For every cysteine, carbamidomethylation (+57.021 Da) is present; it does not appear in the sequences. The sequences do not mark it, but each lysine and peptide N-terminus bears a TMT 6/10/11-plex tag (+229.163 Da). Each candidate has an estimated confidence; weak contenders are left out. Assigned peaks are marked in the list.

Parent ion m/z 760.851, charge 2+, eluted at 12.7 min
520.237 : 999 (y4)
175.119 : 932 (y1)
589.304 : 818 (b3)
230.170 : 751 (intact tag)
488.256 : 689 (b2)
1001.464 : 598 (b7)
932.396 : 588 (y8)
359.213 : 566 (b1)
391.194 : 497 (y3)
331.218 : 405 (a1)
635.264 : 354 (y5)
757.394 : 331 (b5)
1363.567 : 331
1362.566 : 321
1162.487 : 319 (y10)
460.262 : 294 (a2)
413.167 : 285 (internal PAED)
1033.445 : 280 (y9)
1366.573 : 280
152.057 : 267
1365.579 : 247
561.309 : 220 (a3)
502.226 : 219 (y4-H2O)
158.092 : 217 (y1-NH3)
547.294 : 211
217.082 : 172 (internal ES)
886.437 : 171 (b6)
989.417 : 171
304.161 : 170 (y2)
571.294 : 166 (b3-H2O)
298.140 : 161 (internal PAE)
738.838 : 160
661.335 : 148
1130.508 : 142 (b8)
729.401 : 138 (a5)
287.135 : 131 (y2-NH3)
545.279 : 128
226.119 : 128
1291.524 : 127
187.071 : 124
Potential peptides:
1. EETPAEDESER, firm
Formula: C58[13C]4H98N15[15N]O28 | Cleavages seen: 9 of 10 | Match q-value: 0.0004 | Protein match: AT-rich interactive domain-containing protein 4B (Arid4b, Q9JKB5) | Residues: 450-460 | Species: Rattus norvegicus | Neutral mass: 1519.687 Da

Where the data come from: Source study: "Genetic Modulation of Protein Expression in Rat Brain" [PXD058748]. In terms of species, the sample is from Rattus norvegicus. Conditions of this sample: material: whole brain. Proteolytic enzyme: trypsin. Instrument: Orbitrap Fusion (fragmentation by HCD).